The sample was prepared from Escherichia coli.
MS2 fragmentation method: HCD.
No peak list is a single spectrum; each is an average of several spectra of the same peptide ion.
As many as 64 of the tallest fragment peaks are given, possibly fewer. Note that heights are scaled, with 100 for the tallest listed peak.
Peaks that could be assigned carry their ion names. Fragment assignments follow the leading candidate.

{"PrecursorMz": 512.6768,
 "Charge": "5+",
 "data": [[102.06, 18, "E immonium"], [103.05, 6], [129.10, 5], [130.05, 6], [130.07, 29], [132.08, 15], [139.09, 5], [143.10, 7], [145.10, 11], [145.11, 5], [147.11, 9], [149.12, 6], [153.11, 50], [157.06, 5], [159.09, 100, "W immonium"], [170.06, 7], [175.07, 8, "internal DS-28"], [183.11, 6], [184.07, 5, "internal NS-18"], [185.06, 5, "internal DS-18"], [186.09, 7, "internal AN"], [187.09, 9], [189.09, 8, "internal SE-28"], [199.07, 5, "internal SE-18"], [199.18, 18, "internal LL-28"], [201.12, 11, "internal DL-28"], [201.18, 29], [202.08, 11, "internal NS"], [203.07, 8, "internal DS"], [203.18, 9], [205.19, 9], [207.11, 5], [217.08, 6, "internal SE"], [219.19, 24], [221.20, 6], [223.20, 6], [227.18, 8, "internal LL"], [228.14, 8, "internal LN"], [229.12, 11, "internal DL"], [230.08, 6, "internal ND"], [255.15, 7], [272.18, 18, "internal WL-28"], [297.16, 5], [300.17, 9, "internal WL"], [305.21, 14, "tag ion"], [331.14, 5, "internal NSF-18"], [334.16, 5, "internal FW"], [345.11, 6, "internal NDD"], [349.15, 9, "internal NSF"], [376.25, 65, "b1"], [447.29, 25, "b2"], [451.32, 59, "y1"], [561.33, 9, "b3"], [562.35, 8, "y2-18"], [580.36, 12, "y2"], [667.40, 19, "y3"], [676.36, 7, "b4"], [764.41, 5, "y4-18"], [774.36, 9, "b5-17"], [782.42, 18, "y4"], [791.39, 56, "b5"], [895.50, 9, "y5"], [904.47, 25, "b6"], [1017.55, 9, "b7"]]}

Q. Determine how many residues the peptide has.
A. Its length is 17 residues.

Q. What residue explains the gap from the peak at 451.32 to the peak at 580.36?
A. Between the peaks lies a gap of 129.04, matching glutamate (E), for which the residue mass is 129.04.

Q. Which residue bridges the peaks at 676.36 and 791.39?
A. A difference of 115.03 is observed; it matches aspartate (D), residue mass 115.03.

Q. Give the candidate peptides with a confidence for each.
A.
1) (itraq8)-AANDDLLNSFWLLDSEK(itraq8) (confident, 99%)

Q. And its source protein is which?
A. Autonomous glycyl radical cofactor (grcA, P68066), residues 10 to 26.